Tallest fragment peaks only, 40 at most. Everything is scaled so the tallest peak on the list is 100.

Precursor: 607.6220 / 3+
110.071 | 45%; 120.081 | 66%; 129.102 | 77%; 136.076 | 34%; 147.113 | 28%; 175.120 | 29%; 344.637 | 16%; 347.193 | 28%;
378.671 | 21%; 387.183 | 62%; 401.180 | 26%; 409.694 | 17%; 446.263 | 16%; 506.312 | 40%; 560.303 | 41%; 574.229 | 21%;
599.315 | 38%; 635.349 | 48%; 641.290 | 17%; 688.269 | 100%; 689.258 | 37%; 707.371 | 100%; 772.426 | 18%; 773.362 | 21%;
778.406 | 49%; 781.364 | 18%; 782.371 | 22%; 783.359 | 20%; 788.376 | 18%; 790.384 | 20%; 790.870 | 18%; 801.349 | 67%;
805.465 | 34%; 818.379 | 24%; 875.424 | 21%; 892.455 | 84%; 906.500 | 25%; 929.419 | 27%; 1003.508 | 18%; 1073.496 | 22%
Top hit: SN[+0.9840]AHYNLQNAFNVAEK
ID confidence: probable
Other contenders: SNAHYN[+0.9840]LQNAFNVAEK - outside chance
Positional isomers that this scan does not fully resolve.
Theoretical neutral mass: 1819.8489 Da
Precursor mass error: -2.6 ppm
Matched intensity: 60%
Bond coverage: 11 of 15
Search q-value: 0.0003
Precursor neutral mass: 1819.844 Da
Fragment annotation, assuming the first:
- y1, 147.113
- y3, 347.193
- y4, 446.263
- y5, 560.303
- y6, 707.371
- y7, 778.406
- y8, 892.455
- b5, 574.229
- b6, 688.269
- b6 2+, 344.637
- b7, 801.349
- b7 2+, 401.180
- b8, 929.419
- b14 2+, 773.362
- y1-H2O, 129.102
- y8-NH3, 875.424
- immonium H, 110.071
- immonium F, 120.081
- immonium Y, 136.076

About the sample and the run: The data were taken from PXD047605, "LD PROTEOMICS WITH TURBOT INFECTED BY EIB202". The sample was prepared from Scophthalmus maximus. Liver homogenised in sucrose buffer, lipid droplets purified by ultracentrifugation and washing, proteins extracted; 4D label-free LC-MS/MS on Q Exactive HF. Sample conditions: material: liver lipid droplets; time: 48 hours post-injection; treatment: PBS injection (control). The peptides come from proteins digested with trypsin. Acquired on Q Exactive HF with HCD.